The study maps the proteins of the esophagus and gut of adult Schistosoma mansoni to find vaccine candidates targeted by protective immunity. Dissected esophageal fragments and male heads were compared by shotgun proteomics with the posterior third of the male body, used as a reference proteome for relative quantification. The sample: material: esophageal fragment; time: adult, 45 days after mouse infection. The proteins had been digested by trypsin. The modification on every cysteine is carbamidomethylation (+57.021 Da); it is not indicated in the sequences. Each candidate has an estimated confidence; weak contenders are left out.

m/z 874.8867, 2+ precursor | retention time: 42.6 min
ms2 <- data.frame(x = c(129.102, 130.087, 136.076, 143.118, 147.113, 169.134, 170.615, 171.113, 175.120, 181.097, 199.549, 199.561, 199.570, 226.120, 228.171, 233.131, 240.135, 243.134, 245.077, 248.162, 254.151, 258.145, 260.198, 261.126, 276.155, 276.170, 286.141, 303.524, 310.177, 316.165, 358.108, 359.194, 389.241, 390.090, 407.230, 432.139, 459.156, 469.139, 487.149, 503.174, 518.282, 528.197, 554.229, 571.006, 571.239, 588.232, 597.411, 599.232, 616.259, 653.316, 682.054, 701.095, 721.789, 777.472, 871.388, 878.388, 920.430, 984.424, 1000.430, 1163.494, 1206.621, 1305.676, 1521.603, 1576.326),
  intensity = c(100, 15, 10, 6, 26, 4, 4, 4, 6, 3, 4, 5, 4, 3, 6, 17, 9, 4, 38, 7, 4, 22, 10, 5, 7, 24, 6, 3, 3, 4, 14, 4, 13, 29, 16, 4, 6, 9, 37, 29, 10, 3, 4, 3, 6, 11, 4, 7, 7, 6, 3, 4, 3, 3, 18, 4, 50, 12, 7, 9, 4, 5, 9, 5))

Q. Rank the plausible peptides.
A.
#1 VKENDYESMFEETK [99%]

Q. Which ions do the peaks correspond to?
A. 129.102 -> y1-H2O, 130.087 -> y1-NH3, 136.076 -> imm(Y), 147.113 -> y1, 228.171 -> b2, 248.162 -> y2, 359.194 -> y3-H2O, 653.316 -> y5, 871.388 -> y7, 878.388 -> b7, 1000.430 -> y8, 1163.494 -> y9, 1521.603 -> y12

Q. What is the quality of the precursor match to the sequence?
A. Using the theoretical m/z of 874.8878, one obtains an error of -1.3 ppm.

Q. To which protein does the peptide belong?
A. MIF4G domain-containing protein (G4VTK4), residues 680 to 693 (other genes whose proteins hold it: 2).